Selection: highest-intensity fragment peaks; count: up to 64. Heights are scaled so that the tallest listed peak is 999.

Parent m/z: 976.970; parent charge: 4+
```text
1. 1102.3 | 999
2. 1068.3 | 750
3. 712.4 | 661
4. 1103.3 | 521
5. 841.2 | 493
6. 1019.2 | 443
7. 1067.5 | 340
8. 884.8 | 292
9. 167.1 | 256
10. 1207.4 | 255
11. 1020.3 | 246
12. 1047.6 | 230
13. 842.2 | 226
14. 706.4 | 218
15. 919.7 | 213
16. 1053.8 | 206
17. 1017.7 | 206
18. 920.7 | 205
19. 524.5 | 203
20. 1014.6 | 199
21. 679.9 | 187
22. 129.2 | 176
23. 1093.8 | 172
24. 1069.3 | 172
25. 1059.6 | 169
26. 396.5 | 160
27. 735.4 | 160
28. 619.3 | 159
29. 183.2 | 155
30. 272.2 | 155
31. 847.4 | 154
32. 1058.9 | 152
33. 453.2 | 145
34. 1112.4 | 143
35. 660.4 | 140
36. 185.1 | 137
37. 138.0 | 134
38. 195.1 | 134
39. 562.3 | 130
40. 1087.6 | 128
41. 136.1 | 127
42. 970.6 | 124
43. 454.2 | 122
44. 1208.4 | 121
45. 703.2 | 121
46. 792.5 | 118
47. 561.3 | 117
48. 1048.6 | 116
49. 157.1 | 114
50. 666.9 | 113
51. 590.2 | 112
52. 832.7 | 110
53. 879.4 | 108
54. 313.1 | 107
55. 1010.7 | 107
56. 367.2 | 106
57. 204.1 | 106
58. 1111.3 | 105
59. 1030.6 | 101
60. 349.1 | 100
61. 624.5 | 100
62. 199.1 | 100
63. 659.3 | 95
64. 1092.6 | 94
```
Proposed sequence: IAKT(+79.97)PS(+79.97)PPEEPSPLPS(+79.97)PTASPNHTLAPASPAPVRPR
P(correct): 50%
Not ruled out: IAKT(+79.97)PS(+79.97)PPEEPS(+79.97)PLPSPTASPNHTLAPASPAPVRPR (confidence 35%)
Localization is not certain.
Source protein: Amphiphysin (Amph, Q7TQF7) | Residues: 257-292 | Protein's organism: Mus musculus | Precursor neutral mass: 3903.851 Da
Marked peaks for the leading candidate:
```text
1. 1102.3 | 999 y22-H3PO4++ or y21++
2. 1068.3 | 750 n/a
3. 712.4 | 661 n/a
4. 1103.3 | 521 n/a
5. 841.2 | 493 y16++
6. 1019.2 | 443 y20++
7. 1067.5 | 340 n/a
8. 884.8 | 292 y17++
9. 167.1 | 256 b2-H2O
10. 1207.4 | 255 y24-H3PO4++ or y23++
11. 1020.3 | 246 n/a
12. 1047.6 | 230 y10
13. 842.2 | 226 n/a
14. 706.4 | 218 n/a
15. 919.7 | 213 n/a
16. 1053.8 | 206 y21-H3PO4++
17. 1017.7 | 206 n/a
18. 920.7 | 205 n/a
19. 524.5 | 203 y10++
20. 1014.6 | 199 n/a
21. 679.9 | 187 y20+++
22. 129.2 | 176 n/a
23. 1093.8 | 172 n/a
24. 1069.3 | 172 n/a
25. 1059.6 | 169 n/a
26. 396.5 | 160 n/a
27. 735.4 | 160 n/a
28. 619.3 | 159 n/a
29. 183.2 | 155 n/a
30. 272.2 | 155 y2
31. 847.4 | 154 n/a
32. 1058.9 | 152 n/a
33. 453.2 | 145 n/a
34. 1112.4 | 143 n/a
35. 660.4 | 140 b6-H3PO4
36. 185.1 | 137 b2
37. 138.0 | 134 n/a
38. 195.1 | 134 n/a
39. 562.3 | 130 n/a
40. 1087.6 | 128 n/a
41. 136.1 | 127 n/a
42. 970.6 | 124 y19++
43. 454.2 | 122 n/a
44. 1208.4 | 121 n/a
45. 703.2 | 121 n/a
46. 792.5 | 118 y7
47. 561.3 | 117 n/a
48. 1048.6 | 116 y10 isotope
49. 157.1 | 114 n/a
50. 666.9 | 113 y13++
51. 590.2 | 112 n/a
52. 832.7 | 110 n/a
53. 879.4 | 108 y8
54. 313.1 | 107 b3
55. 1010.7 | 107 n/a
56. 367.2 | 106 n/a
57. 204.1 | 106 n/a
58. 1111.3 | 105 n/a
59. 1030.6 | 101 y10-NH3
60. 349.1 | 100 n/a
61. 624.5 | 100 y5
62. 199.1 | 100 n/a
63. 659.3 | 95 n/a
64. 1092.6 | 94 n/a
```

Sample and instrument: Organism of origin: Mus musculus. Analysis was carried out on Orbitrap Fusion Lumos. MS2 resolution: low (0.5 m/z tolerance).